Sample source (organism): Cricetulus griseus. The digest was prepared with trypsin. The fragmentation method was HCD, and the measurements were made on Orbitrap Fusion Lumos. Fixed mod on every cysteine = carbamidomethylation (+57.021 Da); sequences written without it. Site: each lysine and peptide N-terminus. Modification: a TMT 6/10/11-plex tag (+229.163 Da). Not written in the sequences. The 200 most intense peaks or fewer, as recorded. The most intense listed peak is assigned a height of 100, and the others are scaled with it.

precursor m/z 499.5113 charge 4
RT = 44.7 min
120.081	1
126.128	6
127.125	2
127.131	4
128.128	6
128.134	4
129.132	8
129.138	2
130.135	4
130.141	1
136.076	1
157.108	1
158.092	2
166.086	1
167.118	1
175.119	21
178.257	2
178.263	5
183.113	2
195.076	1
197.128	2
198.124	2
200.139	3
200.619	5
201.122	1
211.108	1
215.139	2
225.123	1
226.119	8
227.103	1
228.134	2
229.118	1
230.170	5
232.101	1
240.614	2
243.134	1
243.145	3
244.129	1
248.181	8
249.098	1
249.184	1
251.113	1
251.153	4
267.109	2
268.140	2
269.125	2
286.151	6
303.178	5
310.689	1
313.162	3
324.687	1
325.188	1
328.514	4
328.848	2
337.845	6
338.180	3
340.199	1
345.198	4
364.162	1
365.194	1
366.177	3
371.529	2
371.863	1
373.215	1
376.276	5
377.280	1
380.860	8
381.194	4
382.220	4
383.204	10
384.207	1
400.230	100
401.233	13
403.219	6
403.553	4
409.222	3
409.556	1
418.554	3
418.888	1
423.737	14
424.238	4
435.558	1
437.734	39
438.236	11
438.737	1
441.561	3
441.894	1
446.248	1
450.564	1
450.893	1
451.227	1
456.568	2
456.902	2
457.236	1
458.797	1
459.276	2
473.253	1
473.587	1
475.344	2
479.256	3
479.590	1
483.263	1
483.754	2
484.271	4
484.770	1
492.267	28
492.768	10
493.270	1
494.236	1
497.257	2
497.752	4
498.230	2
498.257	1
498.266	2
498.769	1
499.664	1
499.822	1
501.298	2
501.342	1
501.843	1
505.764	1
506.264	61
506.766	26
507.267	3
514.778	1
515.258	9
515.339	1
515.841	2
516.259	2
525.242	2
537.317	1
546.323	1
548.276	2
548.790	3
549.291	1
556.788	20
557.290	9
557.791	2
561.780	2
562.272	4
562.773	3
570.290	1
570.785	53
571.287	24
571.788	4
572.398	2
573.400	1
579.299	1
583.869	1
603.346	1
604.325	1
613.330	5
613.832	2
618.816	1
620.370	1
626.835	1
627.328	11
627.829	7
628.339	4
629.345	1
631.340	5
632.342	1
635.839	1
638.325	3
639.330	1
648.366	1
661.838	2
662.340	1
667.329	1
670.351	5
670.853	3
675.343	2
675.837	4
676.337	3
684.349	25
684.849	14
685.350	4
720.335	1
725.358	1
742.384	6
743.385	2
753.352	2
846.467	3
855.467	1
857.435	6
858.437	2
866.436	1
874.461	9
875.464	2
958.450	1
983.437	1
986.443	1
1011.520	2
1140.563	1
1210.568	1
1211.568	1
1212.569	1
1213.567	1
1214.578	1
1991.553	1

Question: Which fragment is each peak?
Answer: 120.081 F immonium | 126.128 reporter | 127.125 reporter | 127.131 reporter | 128.128 reporter | 128.134 reporter | 129.132 reporter | 129.138 reporter | 130.135 reporter | 130.141 reporter | 157.108 y1-H2O | 158.092 y1-NH3 | 175.119 y1 | 198.124 PQ-CO internal | 200.139 LN-CO internal | 200.619 y3^2 | 201.122 ID-CO internal | 215.139 EL-CO internal | 225.123 EL-H2O internal | 226.119 PQ internal | 227.103 PE internal | 228.134 LN internal | 229.118 ID internal | 230.170 intact tag | 243.134 EL internal | 249.098 EH-H2O internal | 251.153 b2^2 | 267.109 EH internal | 286.151 y2-NH3 | 303.178 y2 | 324.687 b3^2 | 325.188 b3^2 M+1 | 337.845 b6^3 | 338.180 b6^3 M+1 | 345.198 b1 | 364.162 PEH internal | 373.215 b4^2 | 380.860 b7^3 | 381.194 b7^3 M+1 | 382.220 y3-H2O | 383.204 y3-NH3 | 384.207 y3-NH3 M+1 | 400.230 y3 | 401.233 y3 M+1 | 418.554 b8^3 | 418.888 b8^3 M+1 | 437.734 b5^2 | 438.236 b5^2 M+1 | 438.737 b5^2 M+2 | 456.568 b9^3 | 456.902 b9^3 M+1 | 457.236 b9^3 M+2 | 483.754 y8-H2O^2 | 484.271 b2-NH3 | 494.236 HELN internal | 497.257 b6-H2O^2 | 497.752 b6-NH3^2 | 498.257 b6-NH3^2 M+1 | 501.298 b2 | 506.264 b6^2 | 506.766 b6^2 M+1 | 507.267 b6^2 M+2 | 515.258 y4 | 516.259 y4 M+1 | 561.780 b7-H2O^2 | 562.272 b7-NH3^2 | 562.773 b7-NH3^2 M+1 | 570.785 b7^2 | 571.287 b7^2 M+1 | 571.788 b7^2 M+2 | 618.816 b8-NH3^2 | 620.370 a3 | 627.328 b8^2 | 627.829 b8^2 M+1 | 628.339 y5 | 629.345 y5 M+1 | 631.340 b3-NH3 | 632.342 b3-NH3 M+1 | 648.366 b3 | 675.343 b9-H2O^2 | 675.837 b9-NH3^2 | 676.337 b9-NH3^2 M+1 | 684.349 b9^2 | 684.849 b9^2 M+1 | 685.350 b9^2 M+2 | 720.335 PEHELN internal | 725.358 y6-NH3 | 742.384 y6 | 743.385 y6 M+1 | 846.467 a5 | 855.467 y7 | 857.435 b5-NH3 | 858.437 b5-NH3 M+1 | 874.461 b5 | 875.464 b5 M+1 | 1011.520 b6 | 1140.563 b7

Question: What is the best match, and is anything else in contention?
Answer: DRFPEHELNIDPQR (prob. 99%)

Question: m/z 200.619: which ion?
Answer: That's y3^2 at m/z 200.619, in other words the last 3 residues (PQR), charge 2+.

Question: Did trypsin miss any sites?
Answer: It contains 1, located after R2.